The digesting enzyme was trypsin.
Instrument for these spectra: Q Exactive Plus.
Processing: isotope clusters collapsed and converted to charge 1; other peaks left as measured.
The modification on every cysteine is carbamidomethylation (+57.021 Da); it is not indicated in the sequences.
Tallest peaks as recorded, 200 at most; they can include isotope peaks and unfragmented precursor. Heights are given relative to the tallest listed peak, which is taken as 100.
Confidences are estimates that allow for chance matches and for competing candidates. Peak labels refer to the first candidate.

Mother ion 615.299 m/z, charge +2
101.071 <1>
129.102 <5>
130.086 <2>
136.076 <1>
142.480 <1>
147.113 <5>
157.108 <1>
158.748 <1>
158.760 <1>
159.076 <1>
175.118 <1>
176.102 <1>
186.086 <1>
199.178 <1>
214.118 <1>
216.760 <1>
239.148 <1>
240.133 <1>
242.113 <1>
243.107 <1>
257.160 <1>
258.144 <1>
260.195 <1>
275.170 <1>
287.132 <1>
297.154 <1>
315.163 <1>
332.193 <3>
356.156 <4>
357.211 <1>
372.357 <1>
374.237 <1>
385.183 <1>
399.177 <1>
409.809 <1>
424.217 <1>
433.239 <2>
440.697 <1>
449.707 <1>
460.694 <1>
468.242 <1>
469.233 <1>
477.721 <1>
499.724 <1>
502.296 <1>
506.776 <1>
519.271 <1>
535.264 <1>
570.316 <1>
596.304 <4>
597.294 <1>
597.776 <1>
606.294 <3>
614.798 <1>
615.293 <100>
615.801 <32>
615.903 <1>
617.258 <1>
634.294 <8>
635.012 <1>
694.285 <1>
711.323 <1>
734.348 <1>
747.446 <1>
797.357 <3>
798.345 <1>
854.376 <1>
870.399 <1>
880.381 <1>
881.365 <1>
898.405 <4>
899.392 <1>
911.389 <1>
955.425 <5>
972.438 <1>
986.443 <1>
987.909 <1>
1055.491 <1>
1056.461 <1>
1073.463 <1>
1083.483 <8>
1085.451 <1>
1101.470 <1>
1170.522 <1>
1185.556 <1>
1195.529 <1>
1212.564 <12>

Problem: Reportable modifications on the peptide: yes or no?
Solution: No, none.

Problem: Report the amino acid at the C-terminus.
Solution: Lysine, symbol K.

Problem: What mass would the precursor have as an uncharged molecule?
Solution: It comes to 1228.583 Da, via (m/z − 1.00728) × 2.

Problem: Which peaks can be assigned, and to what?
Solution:
634.29: b5+
1083.48: b9+
955.43: b8+
129.10: y1-H2O+
147.11: y1+
596.30: y5+
898.41: b7+
797.36: b6+
606.29: prec-H2O++
332.19: y3+
130.09: y1-NH3+
433.24: y4+
136.08: imm. Y
449.71: b7++
258.14: y2-NH3+
257.16: y2-H2O+
101.07: imm. Q
1055.49: y9-H2O+
519.27: b4+
1056.46: y9-NH3+
315.16: y3-NH3+
275.17: y2+
186.09: int GQ
440.70: b7-H2O++
159.08: int TG
399.18: b6++
711.32: y6+

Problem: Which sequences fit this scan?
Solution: RSFQDYTGQK [almost certain, 99%]

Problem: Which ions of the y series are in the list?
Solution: y1, y2, y3, y4, y5 and y6.

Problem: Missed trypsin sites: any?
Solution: The number of missed sites is 1: after R1.

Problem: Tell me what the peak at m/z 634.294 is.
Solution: m/z 634.294, ion b5+, the first 5 residues (RSFQD), charge 1+.

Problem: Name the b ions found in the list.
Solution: b4, b5, b6, b7, b8 and b9.